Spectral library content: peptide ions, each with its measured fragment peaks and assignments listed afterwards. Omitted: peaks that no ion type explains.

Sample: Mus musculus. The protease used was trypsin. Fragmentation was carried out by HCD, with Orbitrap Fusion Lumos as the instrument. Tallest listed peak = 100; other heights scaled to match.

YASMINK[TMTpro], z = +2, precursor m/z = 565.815
```
104.053|12 "Imm-M"
136.076|72 "Imm-Y"
159.077|6 "int AS"
191.085|27 "int SM-CO"
207.113|61 "a2"
217.137|21 "int MI-CO"
219.080|33 "int SM"
228.135|6 "int IN"
235.108|78 "b2"
245.131|6 "int MI"
272.107|18 "int ASM-H2O"
290.117|9 "int ASM"
304.129|73 "b3-H2O"
305.215|19 "whole tag"
314.154|4 "int SMI-H2O"
322.140|100 "b3"
332.164|5 "int SMI"
425.185|5 "a4"
435.169|11 "b4-H2O"
451.320|81 "y1"
453.180|6 "b4"
547.355|7 "y2-H2O"
548.337|27 "y2-NH3"
660.434|3 "y3-H2O"
661.422|10 "y3-NH3"
678.448|90 "y3"
809.488|18 "y4"
896.521|22 "y5"
```
Confidence: 85%

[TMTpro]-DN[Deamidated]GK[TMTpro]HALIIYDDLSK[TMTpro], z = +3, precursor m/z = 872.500
```
110.071|68 "Imm-H"
136.075|23 "Imm-Y"
305.215|45 "whole tag"
420.241|42 "b1"
451.320|93 "y1"
535.269|90 "b2"
538.352|45 "y2"
581.325|48 "b5++"
616.848|78 "b6++"
651.437|37 "y3"
673.390|100 "b7++"
729.933|64 "b8++"
786.475|39 "b9++"
881.492|40 "y5"
983.030|24 "b12++"
1041.119|34 "y13++"
1044.553|55 "y6"
1157.639|38 "y7"
1270.716|28 "y8"
```
Confidence: 99%

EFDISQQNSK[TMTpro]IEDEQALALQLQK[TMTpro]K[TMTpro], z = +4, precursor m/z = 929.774
```
101.071|15 "Imm-Q"
216.098|13 "int SQ"
305.215|27 "whole tag"
313.188|8 "int QAL"
442.316|10 "y2++"
444.173|9 "int DEQA"
451.320|100 "y1"
506.343|15 "y3++"
562.887|23 "y4++"
626.914|23 "y5++"
683.455|22 "y6++"
718.977|33 "y7++"
732.870|8 "b10-NH3++"
775.519|23 "y8++"
788.917|13 "b11-H2O++"
797.922|18 "b11++"
811.035|21 "y9++"
862.448|16 "b12++"
875.066|19 "y10++"
883.622|27 "y2"
919.960|19 "b13++"
925.514|9 "precursor-NH3++++"
939.586|9 "y11++"
994.652|14 "y3-NH3"
997.101|13 "y12++"
1011.680|27 "y3"
1061.622|30 "y13++"
1118.169|22 "y14++"
1124.763|30 "y4"
1252.824|17 "y5"
1365.906|13 "y6"
1436.935|16 "y7"
```
Confidence: 99%